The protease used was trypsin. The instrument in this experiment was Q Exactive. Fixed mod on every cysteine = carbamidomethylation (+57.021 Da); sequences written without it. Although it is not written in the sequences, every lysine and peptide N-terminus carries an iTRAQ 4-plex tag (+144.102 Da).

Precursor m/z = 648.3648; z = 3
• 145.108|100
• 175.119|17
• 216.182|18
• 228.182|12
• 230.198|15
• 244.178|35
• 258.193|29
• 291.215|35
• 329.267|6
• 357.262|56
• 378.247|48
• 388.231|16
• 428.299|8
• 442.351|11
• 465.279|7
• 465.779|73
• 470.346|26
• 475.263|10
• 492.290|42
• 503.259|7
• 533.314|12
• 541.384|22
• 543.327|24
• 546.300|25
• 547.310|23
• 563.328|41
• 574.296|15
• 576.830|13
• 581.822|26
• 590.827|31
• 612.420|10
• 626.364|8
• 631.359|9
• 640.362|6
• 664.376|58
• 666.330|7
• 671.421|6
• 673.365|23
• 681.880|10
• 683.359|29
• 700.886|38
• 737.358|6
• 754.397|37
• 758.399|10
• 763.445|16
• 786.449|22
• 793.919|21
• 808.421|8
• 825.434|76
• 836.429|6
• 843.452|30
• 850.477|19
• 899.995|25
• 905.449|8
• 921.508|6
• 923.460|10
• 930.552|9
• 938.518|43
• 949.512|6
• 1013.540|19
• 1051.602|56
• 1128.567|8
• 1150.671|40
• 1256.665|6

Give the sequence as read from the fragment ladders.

From precursor m/z 648.3648 and charge 3+, the neutral mass comes to 1942.073 Da.

The y ions, taken from the C-terminus, build up from water plus a proton (19.018):
y1 291.215: +272.197 = K(+144.10)
y2 378.247: +87.032 = S
y3 492.290: +114.043 = N
y4 563.328: +71.038 = A
y5 664.376: +101.048 = T
y6 763.445: +99.069 = V
y7 850.477: +87.032 = S
y8 1013.540: +163.063 = Y
y9 1128.567: +115.027 = D
Taking the last y ion from MH+ leaves 814.51 = a stretch of undetermined residues

b ions read from the N-terminal end; the starting point is a proton (1.007):
b1 258.193: +257.186 = L/I with the terminal +144.10
b2 357.262: +99.069 = V
b3 428.299: +71.037 = A
b4 543.327: +115.028 = D
b6 930.552: +387.225 = a gap consistent with D + K(+144.10)

b 543.327 plus y 1128.567 differs from the neutral mass plus two protons by 272.19 = K(+144.10)

Calculated mass 1942.074 Da; matched peptide IVADKDYSVTANSK. Caveat: nothing in these steps tells L from I.

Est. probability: 99%
Annotated peaks: 145.11 tag ion | 230.20 a(1) | 258.19 b(1) | 291.22 y(1) | 329.27 a(2) | 357.26 b(2) | 378.25 y(2) | 388.23 int. DK | 428.30 b(3) | 465.78 b(6)^2+ | 475.26 y(3)-17 | 492.29 y(3) | 503.26 int. DKD | 543.33 b(4) | 546.30 y(4)-17 | 547.31 b(7)^2+ | 563.33 y(4) | 574.30 int. ADKD | 581.82 b(8)-18^2+ | 590.83 b(8)^2+ | 631.36 b(9)-18^2+ | 640.36 b(9)^2+ | 664.38 y(5) | 681.88 b(10)-18^2+ | 700.89 y(10)^2+ | 758.40 y(11)^2+ | 763.45 y(6) | 793.92 y(12)^2+ | 843.45 y(13)^2+ | 850.48 y(7) | 930.55 b(6) | 1013.54 y(8) | 1128.57 y(9)